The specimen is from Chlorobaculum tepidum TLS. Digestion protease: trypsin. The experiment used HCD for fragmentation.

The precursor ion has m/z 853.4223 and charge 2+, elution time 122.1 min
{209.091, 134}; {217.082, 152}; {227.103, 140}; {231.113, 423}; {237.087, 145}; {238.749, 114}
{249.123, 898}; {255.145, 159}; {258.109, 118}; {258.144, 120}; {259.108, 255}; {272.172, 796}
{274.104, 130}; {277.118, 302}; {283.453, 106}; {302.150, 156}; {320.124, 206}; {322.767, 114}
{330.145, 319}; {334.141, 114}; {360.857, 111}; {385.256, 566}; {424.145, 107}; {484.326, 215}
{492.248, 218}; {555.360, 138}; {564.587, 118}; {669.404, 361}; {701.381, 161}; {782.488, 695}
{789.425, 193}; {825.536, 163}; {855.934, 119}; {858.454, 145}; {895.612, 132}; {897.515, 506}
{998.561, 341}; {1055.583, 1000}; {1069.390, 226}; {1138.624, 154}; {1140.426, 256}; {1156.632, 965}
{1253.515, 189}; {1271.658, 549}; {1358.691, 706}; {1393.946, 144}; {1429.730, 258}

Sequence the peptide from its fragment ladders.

The uncharged mass of the precursor at m/z 853.4223 (2+) is 1704.830 Da.

y series read C-terminus first; origin at water plus a proton (19.018):
y2 272.172: +253.154 = possibly P + R (order not shown)
y3 385.256: +113.084 = L/I
y4 484.326: +99.070 = V
y5 555.360: +71.034 = A
y6 669.404: +114.044 = N
y7 782.488: +113.084 = L/I
y8 897.515: +115.027 = D
y9 998.561: +101.046 = T
y10 1055.583: +57.022 = G
y11 1156.632: +101.049 = T
y12 1271.658: +115.026 = D
y13 1358.691: +87.033 = S
y14 1429.730: +71.039 = A
Step from the last y ion to MH+: 276.11 = possibly E + F (order not shown)

Together the steps give [276.11]ASDTGTDLNAVL[253.154], with each open stretch written as its mass. L is written for L/I.

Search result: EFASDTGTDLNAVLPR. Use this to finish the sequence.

EF weighs 276.111, for the gap of 276.11.
PR weighs 253.154, for the gap of 253.154.
Whole peptide: calculated 1704.832 Da, measured 1704.830.

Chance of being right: 99%
Labelled peaks:
y2	272.172
y3	385.256
y4	484.326
y5	555.360
y6	669.404
y7	782.488
y8	897.515
y9	998.561
y10	1055.583
y11	1156.632
y12	1271.658
y13	1358.691
y14	1429.730
b2	277.118
y2-17	255.145
y11-18	1138.624
b2-18	259.108
b3-18	330.145
a2	249.123
int(DT)	217.082
int(ASD)	274.104